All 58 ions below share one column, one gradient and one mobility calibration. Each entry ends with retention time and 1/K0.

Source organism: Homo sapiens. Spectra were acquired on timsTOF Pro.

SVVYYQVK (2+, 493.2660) RT 34.8 min; 1/K0 = 0.847
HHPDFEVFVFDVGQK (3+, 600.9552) RT 69.2 min; 1/K0 = 0.888
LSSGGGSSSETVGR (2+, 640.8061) RT 17.6 min; 1/K0 = 0.913
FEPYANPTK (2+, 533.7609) RT 31.8 min; 1/K0 = 0.852
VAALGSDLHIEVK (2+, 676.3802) RT 52.4 min; 1/K0 = 1.019
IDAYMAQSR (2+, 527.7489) RT 29.6 min; 1/K0 = 0.865
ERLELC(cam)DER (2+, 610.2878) RT 27.6 min; 1/K0 = 0.929
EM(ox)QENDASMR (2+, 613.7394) RT 13.0 min; 1/K0 = 0.887
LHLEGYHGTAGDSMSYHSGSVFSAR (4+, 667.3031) RT 46.7 min; 1/K0 = 0.944
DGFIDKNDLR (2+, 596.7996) RT 38.6 min; 1/K0 = 0.932
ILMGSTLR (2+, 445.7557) RT 40.3 min; 1/K0 = 0.816
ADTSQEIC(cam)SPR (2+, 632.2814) RT 24.2 min; 1/K0 = 0.922
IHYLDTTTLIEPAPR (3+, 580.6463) RT 59.3 min; 1/K0 = 0.892
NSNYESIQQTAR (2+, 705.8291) RT 27.6 min; 1/K0 = 0.966
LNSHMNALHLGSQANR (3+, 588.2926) RT 31.2 min; 1/K0 = 0.849
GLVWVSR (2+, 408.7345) RT 46.0 min; 1/K0 = 0.775
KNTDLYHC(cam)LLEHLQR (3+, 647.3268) RT 61.5 min; 1/K0 = 0.917
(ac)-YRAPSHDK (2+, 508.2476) RT 2.5 min; 1/K0 = 0.822
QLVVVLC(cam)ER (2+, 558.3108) RT 52.2 min; 1/K0 = 0.899
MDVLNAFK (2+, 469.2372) RT 60.0 min; 1/K0 = 0.822
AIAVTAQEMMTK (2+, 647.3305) RT 47.6 min; 1/K0 = 0.957
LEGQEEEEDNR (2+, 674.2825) RT 17.4 min; 1/K0 = 0.942
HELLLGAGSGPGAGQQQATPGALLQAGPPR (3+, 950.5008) RT 66.1 min; 1/K0 = 1.020
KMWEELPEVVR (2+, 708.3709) RT 57.5 min; 1/K0 = 0.987
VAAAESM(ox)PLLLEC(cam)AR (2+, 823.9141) RT 55.1 min; 1/K0 = 1.062
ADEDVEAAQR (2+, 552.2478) RT 17.8 min; 1/K0 = 0.852
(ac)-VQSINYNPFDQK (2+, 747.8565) RT 50.5 min; 1/K0 = 1.009
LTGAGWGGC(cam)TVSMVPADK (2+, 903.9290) RT 58.9 min; 1/K0 = 1.114
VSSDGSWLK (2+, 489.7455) RT 36.1 min; 1/K0 = 0.816
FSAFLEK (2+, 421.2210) RT 44.2 min; 1/K0 = 0.759
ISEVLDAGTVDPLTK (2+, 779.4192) RT 64.5 min; 1/K0 = 1.057
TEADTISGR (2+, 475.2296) RT 17.8 min; 1/K0 = 0.790
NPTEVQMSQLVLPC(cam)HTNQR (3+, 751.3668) RT 55.0 min; 1/K0 = 0.947
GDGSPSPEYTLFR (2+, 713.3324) RT 56.2 min; 1/K0 = 0.981
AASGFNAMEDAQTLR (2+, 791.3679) RT 51.9 min; 1/K0 = 1.061
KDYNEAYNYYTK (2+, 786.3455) RT 32.1 min; 1/K0 = 1.027
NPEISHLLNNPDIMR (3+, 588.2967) RT 61.4 min; 1/K0 = 0.900
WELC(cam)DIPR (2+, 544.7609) RT 59.0 min; 1/K0 = 0.873
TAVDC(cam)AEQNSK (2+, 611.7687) RT 15.5 min; 1/K0 = 0.869
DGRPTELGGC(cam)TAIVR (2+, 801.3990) RT 39.9 min; 1/K0 = 1.041
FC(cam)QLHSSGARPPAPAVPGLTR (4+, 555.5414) RT 46.6 min; 1/K0 = 0.933
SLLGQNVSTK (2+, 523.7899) RT 33.4 min; 1/K0 = 0.856
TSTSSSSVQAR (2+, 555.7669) RT 1.2 min; 1/K0 = 0.853
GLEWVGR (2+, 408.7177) RT 42.4 min; 1/K0 = 0.768
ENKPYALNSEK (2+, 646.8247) RT 18.9 min; 1/K0 = 0.937
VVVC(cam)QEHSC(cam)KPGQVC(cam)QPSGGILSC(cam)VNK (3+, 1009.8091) RT 42.7 min; 1/K0 = 1.084
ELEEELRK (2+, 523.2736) RT 24.2 min; 1/K0 = 0.852
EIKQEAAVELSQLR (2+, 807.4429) RT 66.2 min; 1/K0 = 1.086
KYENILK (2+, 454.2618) RT 23.5 min; 1/K0 = 0.815
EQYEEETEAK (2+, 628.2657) RT 19.3 min; 1/K0 = 0.934
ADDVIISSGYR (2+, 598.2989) RT 44.1 min; 1/K0 = 0.915
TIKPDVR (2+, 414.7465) RT 14.2 min; 1/K0 = 0.816
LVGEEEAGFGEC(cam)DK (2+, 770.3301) RT 41.2 min; 1/K0 = 1.015
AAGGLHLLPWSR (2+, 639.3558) RT 62.2 min; 1/K0 = 0.956
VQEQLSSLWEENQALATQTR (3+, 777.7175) RT 71.0 min; 1/K0 = 0.982
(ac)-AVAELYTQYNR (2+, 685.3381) RT 69.6 min; 1/K0 = 1.000
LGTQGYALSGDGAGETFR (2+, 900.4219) RT 52.5 min; 1/K0 = 1.084
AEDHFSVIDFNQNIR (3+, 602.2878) RT 61.3 min; 1/K0 = 0.858